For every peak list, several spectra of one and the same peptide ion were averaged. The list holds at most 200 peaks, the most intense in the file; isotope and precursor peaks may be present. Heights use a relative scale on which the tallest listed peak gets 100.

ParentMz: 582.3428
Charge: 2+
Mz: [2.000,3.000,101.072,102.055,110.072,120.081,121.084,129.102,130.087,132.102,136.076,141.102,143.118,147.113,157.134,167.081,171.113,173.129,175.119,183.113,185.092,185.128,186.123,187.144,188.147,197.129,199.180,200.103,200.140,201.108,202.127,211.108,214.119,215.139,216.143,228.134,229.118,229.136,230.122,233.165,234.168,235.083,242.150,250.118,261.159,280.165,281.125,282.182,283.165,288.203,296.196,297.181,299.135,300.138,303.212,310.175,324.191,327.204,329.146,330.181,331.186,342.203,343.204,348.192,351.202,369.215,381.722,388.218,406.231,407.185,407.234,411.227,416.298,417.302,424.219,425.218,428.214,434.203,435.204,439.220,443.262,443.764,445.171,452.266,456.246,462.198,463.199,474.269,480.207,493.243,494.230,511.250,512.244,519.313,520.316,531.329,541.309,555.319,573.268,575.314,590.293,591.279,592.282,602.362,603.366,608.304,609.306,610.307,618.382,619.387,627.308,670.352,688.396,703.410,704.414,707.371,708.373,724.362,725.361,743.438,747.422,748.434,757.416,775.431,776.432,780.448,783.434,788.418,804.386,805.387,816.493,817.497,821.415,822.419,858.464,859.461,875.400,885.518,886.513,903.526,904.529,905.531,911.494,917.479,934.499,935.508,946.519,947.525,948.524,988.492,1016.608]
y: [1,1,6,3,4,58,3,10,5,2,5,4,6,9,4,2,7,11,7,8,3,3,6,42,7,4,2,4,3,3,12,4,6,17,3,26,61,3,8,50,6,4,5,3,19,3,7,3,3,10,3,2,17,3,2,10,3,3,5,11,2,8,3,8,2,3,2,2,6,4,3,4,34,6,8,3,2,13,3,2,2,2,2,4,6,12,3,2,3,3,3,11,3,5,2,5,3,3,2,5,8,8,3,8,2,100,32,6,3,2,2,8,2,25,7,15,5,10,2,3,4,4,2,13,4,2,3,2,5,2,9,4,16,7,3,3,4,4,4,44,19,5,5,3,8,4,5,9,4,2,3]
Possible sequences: {"FLSLTADLRK": "99%"}
Modified residues: none; Calculated monoisotopic mass: 1162.6710 Da; Bond coverage: 9 of 9
Peak assignments: 120.081 = imm F, 121.084 = imm F+i, 129.102 = y1-H2O, 130.087 = y1-NH3, 147.113 = y1, 233.165 = a2, 234.168 = a2+i, 261.159 = b2, 303.212 = y2, 330.181 = b3-H2O, 331.186 = b3-H2O+i, 348.192 = b3, 416.298 = y3, 417.302 = y3+i, 443.262 = b4-H2O, 452.266 = y8²⁺, 531.329 = y4, 602.362 = y5, 603.366 = y5+i, 703.410 = y6, 704.414 = y6+i, 816.493 = y7, 817.497 = y7+i, 885.518 = y8-H2O, 886.513 = y8-H2O+i, 903.526 = y8, 904.529 = y8+i, 905.531 = y8+2i, 1016.608 = y9

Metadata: The sample was taken from Escherichia coli. Fragmentation was carried out by HCD.